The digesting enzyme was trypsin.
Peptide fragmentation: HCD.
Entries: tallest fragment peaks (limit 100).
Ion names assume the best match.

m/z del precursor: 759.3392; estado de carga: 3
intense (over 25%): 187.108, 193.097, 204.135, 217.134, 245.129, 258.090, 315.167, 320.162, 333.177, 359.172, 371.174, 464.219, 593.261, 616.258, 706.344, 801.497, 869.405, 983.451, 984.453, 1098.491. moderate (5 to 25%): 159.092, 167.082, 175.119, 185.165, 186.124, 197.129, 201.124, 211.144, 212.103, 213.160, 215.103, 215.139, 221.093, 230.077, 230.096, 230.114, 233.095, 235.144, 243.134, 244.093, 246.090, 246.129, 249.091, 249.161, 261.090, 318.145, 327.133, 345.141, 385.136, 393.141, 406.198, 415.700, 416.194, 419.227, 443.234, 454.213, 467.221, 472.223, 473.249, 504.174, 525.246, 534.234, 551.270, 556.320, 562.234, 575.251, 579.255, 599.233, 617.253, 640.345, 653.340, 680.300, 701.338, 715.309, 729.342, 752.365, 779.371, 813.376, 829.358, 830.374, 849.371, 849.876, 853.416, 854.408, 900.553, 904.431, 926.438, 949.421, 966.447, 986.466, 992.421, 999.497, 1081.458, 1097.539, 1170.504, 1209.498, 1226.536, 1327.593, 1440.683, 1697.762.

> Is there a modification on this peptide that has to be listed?
Yes, as follows: carbamidomethylation on C7.

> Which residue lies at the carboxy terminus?
That is lysine (K).

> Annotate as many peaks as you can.
204.14 = y2, 333.18 = y3, 464.22 = y4, 593.26 = y5, 706.34 = y6, 869.41 = y7, 983.45 = y8, 1098.49 = y9, 1226.54 = y10, 1327.59 = y11, 1440.68 = y12, 1697.76 = y14, 849.37 = y14^2+, 221.09 = b2, 318.15 = b3, 579.26 = b5, 949.42 = b8, 186.12 = y2-H2O, 187.11 = y2-NH3, 315.17 = y3-H2O, 575.25 = y5-H2O, 1081.46 = y9-NH3, 1209.50 = y10-NH3, 562.23 = b5-NH3, 193.10 = a2, 327.13 = internal-TQD-H2O, 345.14 = internal-TQD, 359.17 = internal-PFN, 371.17 = internal-PC[+57.0215]L, 393.14 = internal-DNY, 406.20 = internal-YLE, 472.22 = internal-PC[+57.0215]LT, 616.26 = internal-PFNPC[+57.0215], 715.31 = internal-PC[+57.0215]LTQD, 729.34 = internal-PFNPC[+57.0215]L, 849.88 = y14^2+ isotope

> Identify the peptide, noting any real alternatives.
GYPFNPC[+57.0215]LTQDNYLEMEGK (confidence 99%)